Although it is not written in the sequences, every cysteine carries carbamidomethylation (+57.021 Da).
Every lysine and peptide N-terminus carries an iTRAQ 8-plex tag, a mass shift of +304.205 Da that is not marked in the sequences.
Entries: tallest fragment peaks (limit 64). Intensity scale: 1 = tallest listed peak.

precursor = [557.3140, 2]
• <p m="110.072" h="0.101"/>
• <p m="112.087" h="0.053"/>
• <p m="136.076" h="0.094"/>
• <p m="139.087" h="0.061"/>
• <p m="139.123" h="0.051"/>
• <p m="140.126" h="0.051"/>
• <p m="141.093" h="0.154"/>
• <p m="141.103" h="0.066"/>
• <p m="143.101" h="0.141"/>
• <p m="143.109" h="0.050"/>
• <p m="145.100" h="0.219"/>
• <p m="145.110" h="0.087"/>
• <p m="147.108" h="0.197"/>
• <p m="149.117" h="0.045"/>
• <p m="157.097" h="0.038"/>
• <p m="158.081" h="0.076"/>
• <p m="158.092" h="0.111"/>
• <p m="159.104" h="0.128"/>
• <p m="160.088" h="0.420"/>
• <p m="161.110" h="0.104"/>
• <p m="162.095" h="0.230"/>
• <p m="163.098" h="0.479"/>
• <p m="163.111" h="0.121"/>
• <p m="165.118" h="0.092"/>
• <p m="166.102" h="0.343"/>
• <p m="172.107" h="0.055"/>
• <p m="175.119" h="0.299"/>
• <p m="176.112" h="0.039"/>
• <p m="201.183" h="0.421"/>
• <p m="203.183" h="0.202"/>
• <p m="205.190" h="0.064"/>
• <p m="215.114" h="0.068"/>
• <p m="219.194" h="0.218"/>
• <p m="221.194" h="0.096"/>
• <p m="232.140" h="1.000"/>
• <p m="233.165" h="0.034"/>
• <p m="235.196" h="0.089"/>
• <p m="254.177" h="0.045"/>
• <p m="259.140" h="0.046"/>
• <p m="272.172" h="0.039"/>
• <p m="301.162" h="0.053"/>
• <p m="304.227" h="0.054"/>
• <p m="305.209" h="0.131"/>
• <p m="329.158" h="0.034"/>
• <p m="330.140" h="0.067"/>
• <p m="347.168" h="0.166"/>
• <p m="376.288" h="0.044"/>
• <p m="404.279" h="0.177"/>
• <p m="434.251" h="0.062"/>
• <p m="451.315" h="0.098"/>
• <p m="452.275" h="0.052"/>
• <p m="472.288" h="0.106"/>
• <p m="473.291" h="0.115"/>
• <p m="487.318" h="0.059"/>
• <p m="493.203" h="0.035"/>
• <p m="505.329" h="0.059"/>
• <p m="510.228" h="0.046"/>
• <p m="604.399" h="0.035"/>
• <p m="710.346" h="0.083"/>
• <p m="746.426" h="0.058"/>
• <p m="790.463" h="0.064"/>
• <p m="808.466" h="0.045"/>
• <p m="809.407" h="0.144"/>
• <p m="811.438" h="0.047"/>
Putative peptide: VTVYDGR, 99%
Formula: C42[13C]7H80N13[15N]O15
Calculated monoisotopic mass: 1112.6133 Da
Precursor error: +0.2 ppm
Share of listed intensity explained: 30%
From protein: DNA-directed RNA polymerase subunit beta (rpoB, B0JGK6)
Annotated peaks: y1 175.119 | y2 232.140 | y3 347.168 | y4 510.228 | y6 710.346 | b1 404.279 | b2 505.329 | b3 604.399 | y1-NH3 158.092 | y2-NH3 215.114 | y3-H2O 329.158 | y3-NH3 330.140 | y4-NH3 493.203 | b2-H2O 487.318 | a1 376.288 | imm. R-NH3 112.087 | imm. Y 136.076

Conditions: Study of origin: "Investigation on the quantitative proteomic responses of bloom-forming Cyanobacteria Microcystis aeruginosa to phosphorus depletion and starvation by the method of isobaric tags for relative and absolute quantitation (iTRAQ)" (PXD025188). Sample organism: Microcystis aeruginosa. The study asks how phosphorus limitation changes the proteome of the bloom-forming cyanobacterium Microcystis aeruginosa FACHB-905 and its microcystin production. Cultures were grown for 7 days at 5.4, 0.054 or 0 mg/L phosphorus, and biological replicates were combined in one 8-plex iTRAQ experiment. The runs are the 15 SCX fractions of that single labelled mixture. Conditions of this sample: strain: FACHB-905; material: cells; medium: BG-11 with varied phosphorus; time: 7 days; mixed conditions: phosphorus 5.4 mg/L (2 replicates), 0.054 mg/L (3 replicates), 0 mg/L (3 replicates); fraction: SCX fraction 5. Protease used: trypsin. The peptide ions were fragmented by HCD; the mass spectrometer was Q Exactive HF.